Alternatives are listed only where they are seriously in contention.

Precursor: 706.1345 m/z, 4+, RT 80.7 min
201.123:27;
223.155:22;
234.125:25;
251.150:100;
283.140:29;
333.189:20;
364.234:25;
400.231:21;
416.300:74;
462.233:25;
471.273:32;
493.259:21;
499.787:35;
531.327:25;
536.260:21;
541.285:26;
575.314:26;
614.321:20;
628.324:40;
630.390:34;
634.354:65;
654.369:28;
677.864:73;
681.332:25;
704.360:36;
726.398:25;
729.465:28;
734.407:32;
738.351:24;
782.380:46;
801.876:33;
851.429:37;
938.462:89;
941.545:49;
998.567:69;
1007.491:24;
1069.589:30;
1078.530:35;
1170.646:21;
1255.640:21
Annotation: y3 416.300, y4 531.327, y5 630.390, y6 729.465, y8 941.545, y8^2 471.273, y9 998.567, y9^2 499.787, y10 1069.589, y11 1170.646, y12^2 634.354, b2 251.150, b3 364.234, b9^2 536.260, b11 1255.640, b11^2 628.324, b12^2 677.864, b13^2 734.407, b8-18 938.462, a2 223.155, LS internal 201.123
Best match: LHLEGKDYDLAVLSPTAGPDVVDIRK (99%)
Formula: C126H205N33O40 | Monoisotopic mass: 2820.5022 Da | Share of listed intensity explained: 63% | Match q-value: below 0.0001 | Source protein: Citrate synthase (Pden_3716, A1B8D9) | Location: 9-34 | Taxon: Paracoccus denitrificans

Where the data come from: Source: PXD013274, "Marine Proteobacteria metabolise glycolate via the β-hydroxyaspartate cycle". The biological material was derived from Paracoccus denitrificans PD1222. Recorded for this sample: strain: PD1222; material: cells; time: mid-exponential phase; extract: SDS lysate, tryptic peptides (SP3). Cleavage enzyme: trypsin. Measurements were performed with Q Exactive as the instrument.